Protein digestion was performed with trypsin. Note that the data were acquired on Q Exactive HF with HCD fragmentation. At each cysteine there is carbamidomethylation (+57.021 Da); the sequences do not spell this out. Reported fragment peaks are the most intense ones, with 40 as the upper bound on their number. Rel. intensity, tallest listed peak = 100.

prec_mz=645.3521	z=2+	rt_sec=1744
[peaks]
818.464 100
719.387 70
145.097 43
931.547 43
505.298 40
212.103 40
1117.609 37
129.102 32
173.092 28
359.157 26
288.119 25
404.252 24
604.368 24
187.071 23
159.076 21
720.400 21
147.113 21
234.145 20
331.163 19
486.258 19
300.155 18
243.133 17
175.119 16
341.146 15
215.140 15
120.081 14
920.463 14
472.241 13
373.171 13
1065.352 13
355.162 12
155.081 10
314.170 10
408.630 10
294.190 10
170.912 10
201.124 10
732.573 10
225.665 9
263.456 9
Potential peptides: {"ATGEIVDVTGISK": "99%"}
Mods: none
Formula: C55H96N14O21
Precursor mass error: +1.7 ppm
Share of listed intensity explained: 82%
Bond coverage: 9 of 12
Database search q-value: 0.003
Observed mass: 1288.690 Da
Termini: one end was not made by the enzyme
Fragment assignments: 129.102 = y1-H2O+ | 145.097 = a2+ | 147.113 = y1+ | 155.081 = b2-H2O+ | 159.076 = TG internal | 173.092 = b2+ | 187.071 = GE internal | 201.124 = VT internal | 212.103 = b3-H2O+ | 215.140 = EI-CO internal | 234.145 = y2+ | 243.133 = EI internal | 288.119 = TGE internal | 300.155 = GEI internal | 314.170 = VDV internal | 331.163 = a4+ | 341.146 = b4-H2O+ | 359.157 = b4+ | 373.171 = DVTG internal | 404.252 = y4+ | 472.241 = b5+ | 505.298 = y5+ | 604.368 = y6+ | 719.387 = y7+ | 818.464 = y8+ | 931.547 = y9+ | 1117.609 = y11+